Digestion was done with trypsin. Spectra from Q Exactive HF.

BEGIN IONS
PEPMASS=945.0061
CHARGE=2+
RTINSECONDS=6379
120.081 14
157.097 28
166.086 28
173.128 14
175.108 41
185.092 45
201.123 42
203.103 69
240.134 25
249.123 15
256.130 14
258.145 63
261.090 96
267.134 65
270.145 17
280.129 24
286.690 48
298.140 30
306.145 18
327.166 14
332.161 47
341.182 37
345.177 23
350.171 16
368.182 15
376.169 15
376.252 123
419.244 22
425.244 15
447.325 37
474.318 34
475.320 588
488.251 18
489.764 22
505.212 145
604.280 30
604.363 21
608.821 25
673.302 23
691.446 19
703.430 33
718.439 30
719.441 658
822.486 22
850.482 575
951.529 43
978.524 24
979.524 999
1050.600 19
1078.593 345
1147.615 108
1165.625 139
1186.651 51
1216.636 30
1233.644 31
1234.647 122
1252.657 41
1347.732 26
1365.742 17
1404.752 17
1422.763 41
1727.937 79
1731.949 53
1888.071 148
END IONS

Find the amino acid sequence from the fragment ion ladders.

The neutral mass calculated from the precursor m/z 945.0061 and charge 2+ is 1887.998 Da.

y ladder from the C-terminus, baseline water + proton = 19.018:
y1 166.086: +147.068 = F
y2 267.134: +101.048 = T
y3 368.182: +101.048 = T
Gap between the last y ion and the whole peptide (MH+): 1520.82 = an unread stretch

b series from the N-terminal end, starting value H+ (1.007):
b1 376.252: +375.245 = A with the terminal +304.21
b2 475.320: +99.068 = V
b4 719.441: +244.121 = perhaps F + P, or L/I + M (order unknown)
b5 850.482: +131.041 = M
b6 979.524: +129.042 = E
b7 1078.593: +99.069 = V
b8 1165.625: +87.032 = S
b9 1252.657: +87.032 = S
b10 1365.742: +113.085 = L/I
b11 1422.763: +57.021 = G

Given the precursor mass, the b ion at 1422.763 and the y ion at 368.182 break bonds that are 99.07 apart: V

From these steps alone: (tmtpro)-AV<gap 244.121>MEVSSLGVTTF. L stands for leucine or isoleucine, which have the same mass.

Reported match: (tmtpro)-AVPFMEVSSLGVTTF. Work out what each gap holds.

The gap of 244.121 is PF, calculated 244.121.
Calculated mass 1887.998 Da; observed 1887.998 Da.

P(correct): 99%
Peak assignments: imm. F (120.081), internal-GV (157.097), y1 (166.086), internal-SL-28 (173.128), internal-TT-28 (175.108), internal-TT-18 (185.092), internal-SL (201.123), internal-TT (203.103), internal-SLG-18 (240.134), y2-18 (249.123), internal-SLG (258.145), internal-ME (261.090), y2 (267.134), internal-SSLG (345.177), y3-18 (350.171), y3 (368.182), internal-PFM (376.169), b1 (376.252), a2 (447.325), b2 (475.320), internal-PFME (505.212), internal-PFMEV (604.280), a4 (691.446), b4 (719.441), a5 (822.486), b5 (850.482), a6 (951.529), b6 (979.524), a7 (1050.600), b7 (1078.593), b8-18 (1147.615), b8 (1165.625), b9-18 (1234.647), b9 (1252.657), b10-18 (1347.732), b10 (1365.742), b11-18 (1404.752), b11 (1422.763)